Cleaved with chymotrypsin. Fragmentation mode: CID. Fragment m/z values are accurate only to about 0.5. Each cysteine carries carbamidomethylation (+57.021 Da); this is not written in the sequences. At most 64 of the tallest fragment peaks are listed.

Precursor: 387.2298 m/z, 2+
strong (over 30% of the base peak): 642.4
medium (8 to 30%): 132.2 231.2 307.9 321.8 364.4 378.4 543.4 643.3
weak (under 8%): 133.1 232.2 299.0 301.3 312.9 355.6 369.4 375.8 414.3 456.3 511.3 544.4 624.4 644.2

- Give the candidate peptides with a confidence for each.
  SGRLEVL, secure, 99%

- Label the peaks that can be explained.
  642.4 [b6], 643.3 [b6 13C], 543.4 [b5], 132.2 [y1], 321.8 [b6++], 231.2 [y2], 378.4 [precursor-H2O++], 544.4 [b5 13C], 312.9 [b6-H2O++], 414.3 [b4], 301.3 [b3]

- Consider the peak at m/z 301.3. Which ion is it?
  The signal at m/z 301.3 is annotated b3: the first 3 residues (SGR), charge 1+.

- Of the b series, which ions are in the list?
  b3, b4, b5 and b6.

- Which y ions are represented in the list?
  y1 and y2.